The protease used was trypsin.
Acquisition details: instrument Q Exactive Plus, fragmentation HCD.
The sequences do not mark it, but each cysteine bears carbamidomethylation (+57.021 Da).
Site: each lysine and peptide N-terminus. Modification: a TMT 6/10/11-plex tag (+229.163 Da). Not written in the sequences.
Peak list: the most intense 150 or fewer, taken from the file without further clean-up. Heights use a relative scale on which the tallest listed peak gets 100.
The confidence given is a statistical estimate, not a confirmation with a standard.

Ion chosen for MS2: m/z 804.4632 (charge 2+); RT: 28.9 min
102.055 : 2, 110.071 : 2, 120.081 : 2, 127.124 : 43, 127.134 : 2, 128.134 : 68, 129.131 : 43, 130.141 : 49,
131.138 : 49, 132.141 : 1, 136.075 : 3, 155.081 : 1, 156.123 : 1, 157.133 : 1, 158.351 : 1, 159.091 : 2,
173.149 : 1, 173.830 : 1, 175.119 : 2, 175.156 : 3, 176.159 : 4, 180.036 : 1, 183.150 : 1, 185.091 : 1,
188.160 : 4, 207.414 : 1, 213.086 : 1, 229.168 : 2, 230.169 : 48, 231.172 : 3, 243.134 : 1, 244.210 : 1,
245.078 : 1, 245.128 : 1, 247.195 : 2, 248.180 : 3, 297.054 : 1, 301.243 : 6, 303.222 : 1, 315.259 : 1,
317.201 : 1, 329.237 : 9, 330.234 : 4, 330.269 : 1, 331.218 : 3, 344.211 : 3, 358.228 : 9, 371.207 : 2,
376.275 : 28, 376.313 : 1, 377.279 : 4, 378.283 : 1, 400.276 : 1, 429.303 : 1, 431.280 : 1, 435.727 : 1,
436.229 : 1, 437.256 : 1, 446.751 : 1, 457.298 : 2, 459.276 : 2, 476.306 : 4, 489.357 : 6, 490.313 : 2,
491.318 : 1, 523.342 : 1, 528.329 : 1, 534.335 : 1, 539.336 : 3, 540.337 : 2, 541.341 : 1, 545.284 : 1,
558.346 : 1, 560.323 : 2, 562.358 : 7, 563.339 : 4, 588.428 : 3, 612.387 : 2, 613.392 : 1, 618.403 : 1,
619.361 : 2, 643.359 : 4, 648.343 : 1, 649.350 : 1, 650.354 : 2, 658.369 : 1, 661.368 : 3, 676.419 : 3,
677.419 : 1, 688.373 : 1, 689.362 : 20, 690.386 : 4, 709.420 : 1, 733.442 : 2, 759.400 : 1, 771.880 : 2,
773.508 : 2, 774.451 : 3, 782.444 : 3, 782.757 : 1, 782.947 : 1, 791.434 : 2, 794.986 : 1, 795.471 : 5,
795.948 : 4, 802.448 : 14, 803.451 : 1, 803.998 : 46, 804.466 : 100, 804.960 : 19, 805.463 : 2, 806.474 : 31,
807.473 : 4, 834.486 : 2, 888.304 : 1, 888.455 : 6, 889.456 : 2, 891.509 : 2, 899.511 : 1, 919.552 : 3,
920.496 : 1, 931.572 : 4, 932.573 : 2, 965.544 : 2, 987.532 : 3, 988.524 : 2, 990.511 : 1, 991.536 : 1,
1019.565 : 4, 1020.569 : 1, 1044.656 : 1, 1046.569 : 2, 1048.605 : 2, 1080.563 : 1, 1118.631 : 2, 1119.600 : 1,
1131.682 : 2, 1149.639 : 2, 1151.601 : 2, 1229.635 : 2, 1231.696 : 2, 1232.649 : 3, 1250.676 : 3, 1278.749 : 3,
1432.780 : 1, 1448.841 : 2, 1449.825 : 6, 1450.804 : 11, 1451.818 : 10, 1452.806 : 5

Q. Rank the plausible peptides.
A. {"QTTEIPFWK": 0.99}

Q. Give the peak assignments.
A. 102.055 imm. E, 120.081 imm. F, 127.124 tag reporter, 127.134 tag reporter, 128.134 tag reporter, 129.131 tag reporter, 130.141 tag reporter, 131.138 tag reporter, 132.141 tag reporter 13C, 159.091 imm. W, 230.169 whole tag, 231.172 whole tag 13C, 330.234 a1, 358.228 b1, 376.275 y1, 377.279 y1 13C, 378.283 y1 13C2, 431.280 a2, 459.276 b2, 560.323 b3, 562.358 y2, 661.368 a4, 689.362 b4, 709.420 y3, 774.451 a5, 795.948 p-17^2+, 802.448 b5, 803.451 b5 13C, 804.466 p^2+, 806.474 y4, 807.473 y4 13C, 919.552 y5, 1046.569 b7, 1048.605 y6, 1149.639 y7, 1232.649 b8

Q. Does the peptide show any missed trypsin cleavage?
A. Zero.

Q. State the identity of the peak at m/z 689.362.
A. The peak at m/z 689.362 is the ion b4, which here means the first 4 residues (QTTE), charge 1+.

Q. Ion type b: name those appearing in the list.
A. b1, b2, b3, b4, b5, b7 and b8.

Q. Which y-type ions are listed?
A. y1, y2, y3, y4, y5, y6 and y7.